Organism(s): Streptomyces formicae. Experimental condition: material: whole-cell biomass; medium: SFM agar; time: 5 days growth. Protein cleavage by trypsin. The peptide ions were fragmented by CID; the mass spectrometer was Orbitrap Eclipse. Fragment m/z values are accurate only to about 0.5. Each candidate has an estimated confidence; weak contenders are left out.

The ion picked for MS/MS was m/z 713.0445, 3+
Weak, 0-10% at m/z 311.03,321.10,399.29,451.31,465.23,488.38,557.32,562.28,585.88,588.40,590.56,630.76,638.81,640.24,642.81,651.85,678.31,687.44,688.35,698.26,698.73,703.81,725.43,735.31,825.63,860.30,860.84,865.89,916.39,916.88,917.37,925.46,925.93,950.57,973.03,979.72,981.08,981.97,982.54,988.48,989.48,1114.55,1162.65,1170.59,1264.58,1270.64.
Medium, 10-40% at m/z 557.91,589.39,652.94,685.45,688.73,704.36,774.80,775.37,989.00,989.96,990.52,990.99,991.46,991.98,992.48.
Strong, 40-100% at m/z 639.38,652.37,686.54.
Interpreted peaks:
589.39  y5
704.36  y6 +D
488.38  y8²⁺ +RD
562.28  b3 +[TMTpro]-LSG
725.43  b4 +Y
950.57  b7 +PGA
1162.65  b9 +PD
774.80  b12²⁺ +RDD
925.46  b15²⁺ +LST
981.97  b16²⁺ +L
590.56  y5 13C
Peptide matches: {"[TMTpro]-LSGYPGAPDRDDLSTLR": "very strong, 99%"}
Modifications: a TMTpro tag on the N-terminus
Chemical formula: C86[13C]7H150N24[15N]2O31
Theoretical neutral mass: 2136.1136 Da
Precursor mass error: -0.9 ppm
Share of listed intensity explained: 15%
Cleavages seen: 8 of 16
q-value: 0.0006
Organism: Streptomyces formicae